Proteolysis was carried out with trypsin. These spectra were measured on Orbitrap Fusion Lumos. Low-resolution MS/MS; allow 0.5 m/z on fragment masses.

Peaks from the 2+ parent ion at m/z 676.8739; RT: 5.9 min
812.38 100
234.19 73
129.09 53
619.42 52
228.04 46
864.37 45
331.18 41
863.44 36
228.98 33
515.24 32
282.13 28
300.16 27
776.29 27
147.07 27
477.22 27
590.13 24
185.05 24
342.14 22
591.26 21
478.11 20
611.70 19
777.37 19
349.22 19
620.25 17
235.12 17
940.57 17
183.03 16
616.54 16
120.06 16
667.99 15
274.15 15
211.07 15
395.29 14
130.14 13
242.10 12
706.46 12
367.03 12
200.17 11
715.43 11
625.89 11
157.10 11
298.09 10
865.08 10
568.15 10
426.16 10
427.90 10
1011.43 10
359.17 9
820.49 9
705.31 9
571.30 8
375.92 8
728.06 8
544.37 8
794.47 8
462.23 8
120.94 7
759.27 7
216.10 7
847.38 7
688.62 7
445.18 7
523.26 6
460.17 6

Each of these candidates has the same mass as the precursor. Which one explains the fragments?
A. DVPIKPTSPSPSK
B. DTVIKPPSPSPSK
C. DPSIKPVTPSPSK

C. The matched b and y ions number 6 for A, 6 for B and 11 for C.

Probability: 0.99
Peak labels: 129.09 (y1-H2O), 147.07 (y1), 185.05 (a2), 216.10 (y2-H2O), 234.19 (y2), 282.13 (b3-H2O), 300.16 (b3), 331.18 (y3), 515.24 (y5), 523.26 (b5-H2O), 619.42 (y12++), 667.99 (prec-H2O++), 715.43 (y7), 794.47 (y8-H2O), 812.38 (y8), 820.49 (b8-H2O), 940.57 (y9)